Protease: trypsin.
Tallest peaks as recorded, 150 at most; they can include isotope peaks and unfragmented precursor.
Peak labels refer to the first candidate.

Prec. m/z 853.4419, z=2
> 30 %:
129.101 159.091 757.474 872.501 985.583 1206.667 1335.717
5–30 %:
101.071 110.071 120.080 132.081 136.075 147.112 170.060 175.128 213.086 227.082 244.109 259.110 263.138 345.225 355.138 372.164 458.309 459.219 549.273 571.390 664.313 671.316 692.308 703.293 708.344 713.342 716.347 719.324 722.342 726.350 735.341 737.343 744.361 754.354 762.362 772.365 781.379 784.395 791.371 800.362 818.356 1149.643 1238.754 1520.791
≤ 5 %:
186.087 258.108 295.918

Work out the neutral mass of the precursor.
1704.869 Da, obtained as 2 × (m/z − 1.00728).

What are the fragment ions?
101.071,Q immonium
136.075,Y immonium
159.091,W immonium
244.109,b2
345.225,y3
355.138,b3-NH3
372.164,b3
458.309,y4
571.390,y5
757.474,y6
872.501,y7
985.583,y8

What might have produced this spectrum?
WGQEGYIDWLIGLR, 95% / WGQEGYLDWLIGLR, 5%

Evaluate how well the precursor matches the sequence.
The deviation from the calculated m/z of 853.4385 is +4.0 ppm.